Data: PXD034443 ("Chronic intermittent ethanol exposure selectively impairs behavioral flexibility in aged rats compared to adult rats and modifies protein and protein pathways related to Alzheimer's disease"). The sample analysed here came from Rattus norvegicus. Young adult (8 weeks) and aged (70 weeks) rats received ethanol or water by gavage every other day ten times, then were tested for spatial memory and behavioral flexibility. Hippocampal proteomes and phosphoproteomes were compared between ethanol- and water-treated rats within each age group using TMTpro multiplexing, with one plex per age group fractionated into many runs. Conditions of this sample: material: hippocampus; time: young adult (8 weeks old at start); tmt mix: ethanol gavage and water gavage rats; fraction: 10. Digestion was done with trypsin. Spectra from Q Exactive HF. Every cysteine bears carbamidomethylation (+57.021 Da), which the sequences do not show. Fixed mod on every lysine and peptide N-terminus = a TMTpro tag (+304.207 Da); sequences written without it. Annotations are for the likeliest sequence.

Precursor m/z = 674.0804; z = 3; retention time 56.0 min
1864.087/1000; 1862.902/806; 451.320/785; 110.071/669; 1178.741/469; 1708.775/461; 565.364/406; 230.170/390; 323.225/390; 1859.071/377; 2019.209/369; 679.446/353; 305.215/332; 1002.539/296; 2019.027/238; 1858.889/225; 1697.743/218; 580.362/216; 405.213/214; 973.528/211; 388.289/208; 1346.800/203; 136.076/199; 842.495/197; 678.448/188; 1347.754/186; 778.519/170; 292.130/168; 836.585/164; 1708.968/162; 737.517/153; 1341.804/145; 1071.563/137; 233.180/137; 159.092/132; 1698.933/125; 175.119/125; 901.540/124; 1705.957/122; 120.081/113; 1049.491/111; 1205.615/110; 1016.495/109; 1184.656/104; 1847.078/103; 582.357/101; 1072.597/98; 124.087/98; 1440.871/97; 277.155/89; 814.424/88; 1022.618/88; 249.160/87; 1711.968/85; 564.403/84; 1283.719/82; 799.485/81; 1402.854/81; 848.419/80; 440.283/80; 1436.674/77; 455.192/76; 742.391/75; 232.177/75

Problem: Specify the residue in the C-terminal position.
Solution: Lysine, symbol K.

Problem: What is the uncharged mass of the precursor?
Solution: The neutral mass is 2019.219 Da, from (m/z − 1.00728) × 3.

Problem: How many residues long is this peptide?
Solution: 9 residues.

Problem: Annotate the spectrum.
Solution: [(451.32, "y1 +K"), (580.36, "y2 +E"), (842.50, "y4 +YV"), (1071.56, "y6 +ND"), (1184.66, "y7 +I"), (1283.72, "y8 +V"), (737.52, "b1 +K"), (836.59, "b2 +V"), (1178.74, "b5 +IND"), (1341.80, "b6 +Y"), (1440.87, "b7 +V"), (136.08, "immonium Y"), (305.22, "whole tag")]

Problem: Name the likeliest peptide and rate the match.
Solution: KVINDYVEK, 99%